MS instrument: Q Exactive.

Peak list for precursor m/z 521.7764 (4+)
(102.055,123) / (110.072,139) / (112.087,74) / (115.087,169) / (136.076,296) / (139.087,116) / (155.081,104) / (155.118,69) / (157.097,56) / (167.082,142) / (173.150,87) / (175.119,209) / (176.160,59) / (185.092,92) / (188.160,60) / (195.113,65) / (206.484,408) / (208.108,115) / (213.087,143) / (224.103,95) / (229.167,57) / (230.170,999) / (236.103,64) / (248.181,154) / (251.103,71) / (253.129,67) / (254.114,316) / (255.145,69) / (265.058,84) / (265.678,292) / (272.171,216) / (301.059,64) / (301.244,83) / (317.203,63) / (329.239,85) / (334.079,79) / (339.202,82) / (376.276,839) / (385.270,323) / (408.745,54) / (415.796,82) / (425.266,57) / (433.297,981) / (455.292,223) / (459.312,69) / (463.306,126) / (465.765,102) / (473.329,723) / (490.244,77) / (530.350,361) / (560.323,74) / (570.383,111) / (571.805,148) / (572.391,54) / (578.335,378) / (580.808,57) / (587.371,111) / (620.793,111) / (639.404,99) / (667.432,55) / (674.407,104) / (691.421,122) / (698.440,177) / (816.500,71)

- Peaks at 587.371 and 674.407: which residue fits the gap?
  The two peaks differ by 87.036; this matches serine (S), residue mass 87.032.

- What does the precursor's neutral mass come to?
  With 1.00728 as the proton mass, (m/z − 1.00728) × 4 = 2083.076 Da.

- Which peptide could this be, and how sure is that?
  (tmt)-K(tmt)C(cam)S(ph)NPDVASGPGK(tmt) 99%

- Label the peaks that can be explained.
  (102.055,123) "?" / (110.072,139) "?" / (112.087,74) "?" / (115.087,169) "?" / (136.076,296) "?" / (139.087,116) "?" / (155.081,104) "?" / (155.118,69) "?" / (157.097,56) "?" / (167.082,142) "?" / (173.150,87) "?" / (175.119,209) "?" / (176.160,59) "?" / (185.092,92) "?" / (188.160,60) "?" / (195.113,65) "?" / (206.484,408) "?" / (208.108,115) "?" / (213.087,143) "?" / (224.103,95) "?" / (229.167,57) "?" / (230.170,999) "intact tag" / (236.103,64) "?" / (248.181,154) "?" / (251.103,71) "?" / (253.129,67) "?" / (254.114,316) "?" / (255.145,69) "?" / (265.058,84) "?" / (265.678,292) "y3(2+)" / (272.171,216) "?" / (301.059,64) "?" / (301.244,83) "?" / (317.203,63) "?" / (329.239,85) "?" / (334.079,79) "?" / (339.202,82) "?" / (376.276,839) "y1" / (385.270,323) "?" / (408.745,54) "b3-H3PO4(2+)" / (415.796,82) "?" / (425.266,57) "?" / (433.297,981) "y2" / (455.292,223) "?" / (459.312,69) "?" / (463.306,126) "?" / (465.765,102) "b4-H3PO4(2+)" / (473.329,723) "?" / (490.244,77) "?" / (530.350,361) "y3" / (560.323,74) "?" / (570.383,111) "?" / (571.805,148) "b6-H3PO4(2+)" / (572.391,54) "?" / (578.335,378) "?" / (580.808,57) "?" / (587.371,111) "y4" / (620.793,111) "b6(2+)" / (639.404,99) "?" / (667.432,55) "?" / (674.407,104) "y5" / (691.421,122) "?" / (698.440,177) "?" / (816.500,71) "?"

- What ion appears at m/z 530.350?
  You are looking at y3 at m/z 530.350, which corresponds to the last 3 residues (PGK), charge 1+.

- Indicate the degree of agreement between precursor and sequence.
  The expected m/z is 521.7758, making the error +1.1 ppm.

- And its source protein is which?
  Microtubule-associated serine/threonine-protein kinase 4 (MAST4, O15021), residues 135 to 147.

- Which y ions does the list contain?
  y1, y2, y3, y4 and y5.